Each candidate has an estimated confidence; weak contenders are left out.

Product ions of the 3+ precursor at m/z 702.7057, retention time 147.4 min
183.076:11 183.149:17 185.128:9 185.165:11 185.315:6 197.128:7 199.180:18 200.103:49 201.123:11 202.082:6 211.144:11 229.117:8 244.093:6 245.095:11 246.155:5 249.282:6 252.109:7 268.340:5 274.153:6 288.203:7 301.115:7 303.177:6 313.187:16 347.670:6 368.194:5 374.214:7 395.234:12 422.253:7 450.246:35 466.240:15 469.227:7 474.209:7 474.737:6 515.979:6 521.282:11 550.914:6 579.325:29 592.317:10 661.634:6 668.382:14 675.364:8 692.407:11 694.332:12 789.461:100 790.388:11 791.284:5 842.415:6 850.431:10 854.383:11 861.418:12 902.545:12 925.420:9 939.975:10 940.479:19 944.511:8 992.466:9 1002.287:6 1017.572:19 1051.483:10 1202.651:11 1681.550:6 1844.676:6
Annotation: 303.177 is y2, 466.240 is y3, 579.325 is y4, 692.407 is y5, 789.461 is y6, 395.234 is y6²⁺, 902.545 is y7, 1017.572 is y8, 1202.651 is y10, 200.103 is b2, 313.187 is b3, 183.076 is b2-NH3, 301.115 is int(NAD)
Candidate peptides:
  AQIVGFNSSNADLPILYQR	0.99
Elemental formula: C94H148N26O29 | Calculated monoisotopic mass: 2105.0906 Da | Error: +2.2 ppm | Explained intensity: 40% | Protein match: Predicted 3'-5' exonuclease PolB-like domain-containing protein (CT1692, Q8KBU0) | Residues: 112-130 | Protein's organism: Chlorobaculum tepidum | Neutral mass: 2105.095 Da

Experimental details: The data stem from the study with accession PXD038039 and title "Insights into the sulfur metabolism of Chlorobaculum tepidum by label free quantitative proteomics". The sample was obtained from Chlorobaculum tepidum TLS. The sample: material: whole cell lysate; time: 40 hours post incubation. Digested with trypsin. Fragmentation | HCD.